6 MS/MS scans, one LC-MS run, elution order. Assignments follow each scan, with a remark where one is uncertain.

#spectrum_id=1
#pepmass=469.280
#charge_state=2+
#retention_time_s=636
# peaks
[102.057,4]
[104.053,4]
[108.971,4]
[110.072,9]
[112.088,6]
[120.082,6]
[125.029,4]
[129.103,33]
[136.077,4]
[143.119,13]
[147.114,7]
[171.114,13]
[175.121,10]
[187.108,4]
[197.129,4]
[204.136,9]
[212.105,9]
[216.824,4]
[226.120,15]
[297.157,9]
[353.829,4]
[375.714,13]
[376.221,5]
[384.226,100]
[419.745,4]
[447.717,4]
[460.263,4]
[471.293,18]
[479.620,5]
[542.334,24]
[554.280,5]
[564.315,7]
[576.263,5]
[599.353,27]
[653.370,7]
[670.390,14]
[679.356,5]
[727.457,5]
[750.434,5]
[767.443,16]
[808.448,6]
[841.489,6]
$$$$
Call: VAPQAPAVGK
Confidence in the match: almost certain
Assignments:
147.114 y1+
204.136 y2+
471.293 y5+
542.334 y6+
670.390 y7+
767.443 y8+
384.226 y8++
419.745 y9++
171.114 b2+
564.315 b6+
129.103 y1-H2O+
187.108 y2-NH3+
653.370 y7-NH3+
375.714 y8-NH3++
143.119 a2+
226.120 internal PQ
297.157 internal APQ

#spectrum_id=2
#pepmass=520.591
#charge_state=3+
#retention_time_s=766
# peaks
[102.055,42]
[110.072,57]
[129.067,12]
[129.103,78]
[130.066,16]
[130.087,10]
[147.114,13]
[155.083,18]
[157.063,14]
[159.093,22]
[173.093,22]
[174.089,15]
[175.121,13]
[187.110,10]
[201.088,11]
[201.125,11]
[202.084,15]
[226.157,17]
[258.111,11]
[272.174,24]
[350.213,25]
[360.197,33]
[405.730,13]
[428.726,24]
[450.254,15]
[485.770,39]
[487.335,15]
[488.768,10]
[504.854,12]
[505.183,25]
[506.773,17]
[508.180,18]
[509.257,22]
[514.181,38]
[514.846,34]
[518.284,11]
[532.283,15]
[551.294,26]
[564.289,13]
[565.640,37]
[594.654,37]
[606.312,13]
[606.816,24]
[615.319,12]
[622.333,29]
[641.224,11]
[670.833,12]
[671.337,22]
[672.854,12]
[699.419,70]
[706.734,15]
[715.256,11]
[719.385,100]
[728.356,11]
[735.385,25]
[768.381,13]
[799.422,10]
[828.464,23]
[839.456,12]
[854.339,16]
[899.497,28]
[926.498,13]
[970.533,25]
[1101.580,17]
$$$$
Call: no reliable match

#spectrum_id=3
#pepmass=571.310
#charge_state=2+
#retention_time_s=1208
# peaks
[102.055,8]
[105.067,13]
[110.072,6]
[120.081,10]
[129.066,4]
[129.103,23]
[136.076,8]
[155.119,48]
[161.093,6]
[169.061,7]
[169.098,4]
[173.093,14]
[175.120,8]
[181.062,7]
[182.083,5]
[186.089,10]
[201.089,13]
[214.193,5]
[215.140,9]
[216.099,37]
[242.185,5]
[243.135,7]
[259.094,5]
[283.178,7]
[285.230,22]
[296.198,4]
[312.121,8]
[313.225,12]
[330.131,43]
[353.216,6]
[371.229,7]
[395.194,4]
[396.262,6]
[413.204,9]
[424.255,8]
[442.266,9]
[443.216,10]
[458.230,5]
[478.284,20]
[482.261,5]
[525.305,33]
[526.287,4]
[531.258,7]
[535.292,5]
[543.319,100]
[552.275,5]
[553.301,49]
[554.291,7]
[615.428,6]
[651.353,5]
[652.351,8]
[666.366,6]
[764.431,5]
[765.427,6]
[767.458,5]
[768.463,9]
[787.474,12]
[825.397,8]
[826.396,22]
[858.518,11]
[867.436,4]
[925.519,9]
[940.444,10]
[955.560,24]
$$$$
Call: unknown

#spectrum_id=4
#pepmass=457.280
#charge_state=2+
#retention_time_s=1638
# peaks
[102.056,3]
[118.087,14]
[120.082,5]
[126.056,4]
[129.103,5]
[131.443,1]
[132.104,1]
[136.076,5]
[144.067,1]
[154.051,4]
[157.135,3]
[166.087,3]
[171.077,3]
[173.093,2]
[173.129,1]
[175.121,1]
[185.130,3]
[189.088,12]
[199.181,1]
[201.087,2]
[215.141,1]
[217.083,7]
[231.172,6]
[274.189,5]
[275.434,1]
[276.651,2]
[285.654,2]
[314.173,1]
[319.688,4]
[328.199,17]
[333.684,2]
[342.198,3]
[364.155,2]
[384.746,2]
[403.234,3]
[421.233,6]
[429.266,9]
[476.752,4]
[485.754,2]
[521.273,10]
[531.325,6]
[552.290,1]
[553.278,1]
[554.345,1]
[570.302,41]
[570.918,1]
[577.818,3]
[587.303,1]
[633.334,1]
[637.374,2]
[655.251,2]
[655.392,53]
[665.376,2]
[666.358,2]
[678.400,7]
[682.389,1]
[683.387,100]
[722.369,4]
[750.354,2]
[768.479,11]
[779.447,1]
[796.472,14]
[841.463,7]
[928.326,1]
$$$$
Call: unknown

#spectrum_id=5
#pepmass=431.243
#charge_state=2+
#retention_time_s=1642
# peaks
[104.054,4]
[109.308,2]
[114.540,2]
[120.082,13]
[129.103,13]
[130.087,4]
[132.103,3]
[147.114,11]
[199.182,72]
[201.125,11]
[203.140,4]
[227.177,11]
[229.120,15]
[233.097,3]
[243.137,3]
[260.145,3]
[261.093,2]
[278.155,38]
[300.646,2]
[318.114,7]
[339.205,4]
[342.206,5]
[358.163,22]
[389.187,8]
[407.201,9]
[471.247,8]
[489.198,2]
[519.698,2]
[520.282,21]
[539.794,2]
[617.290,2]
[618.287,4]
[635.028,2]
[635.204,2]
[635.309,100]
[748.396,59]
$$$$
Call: LLDLEMK
Confidence in the match: highly likely
Assignments:
147.114 y1+
278.155 y2+
407.201 y3+
520.282 y4+
635.309 y5+
748.396 y6+
227.177 b2+
342.206 b3+
129.103 y1-H2O+
130.087 y1-NH3+
260.145 y2-H2O+
389.187 y3-H2O+
618.287 y5-NH3+
199.182 a2+
201.125 internal LD-CO
229.120 internal LD
233.097 internal EM-CO
243.137 internal LE
261.093 internal EM
358.163 internal DLE
471.247 internal LDLE
104.054 imm M

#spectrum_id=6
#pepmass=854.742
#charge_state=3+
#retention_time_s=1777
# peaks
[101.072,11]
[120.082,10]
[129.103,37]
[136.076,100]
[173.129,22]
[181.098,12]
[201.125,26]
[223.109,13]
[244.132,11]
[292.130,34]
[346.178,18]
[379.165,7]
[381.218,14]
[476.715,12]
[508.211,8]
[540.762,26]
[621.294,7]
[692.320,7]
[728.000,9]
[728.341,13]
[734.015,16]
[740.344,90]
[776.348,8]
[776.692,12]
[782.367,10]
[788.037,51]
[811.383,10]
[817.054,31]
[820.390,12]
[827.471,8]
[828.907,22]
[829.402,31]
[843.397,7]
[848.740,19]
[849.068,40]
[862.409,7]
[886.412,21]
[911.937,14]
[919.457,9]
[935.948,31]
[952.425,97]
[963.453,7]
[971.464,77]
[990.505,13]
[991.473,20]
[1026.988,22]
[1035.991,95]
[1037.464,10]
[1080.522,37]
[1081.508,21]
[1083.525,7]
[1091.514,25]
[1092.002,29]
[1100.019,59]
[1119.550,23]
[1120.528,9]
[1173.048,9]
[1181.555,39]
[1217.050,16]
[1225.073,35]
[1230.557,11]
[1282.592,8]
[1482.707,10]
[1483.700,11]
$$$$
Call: unknown

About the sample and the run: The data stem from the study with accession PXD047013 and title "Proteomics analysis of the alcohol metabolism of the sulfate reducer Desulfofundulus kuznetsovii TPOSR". Taxon: Desulfofundulus sp. TPOSR. Experimental condition: strain: TPOSR (DSM 110707); genome: GCF_011393055.1; material: cells; time: mid-exponential phase. The sample was digested using trypsin. Acquired on Orbitrap Exploris 480 with HCD.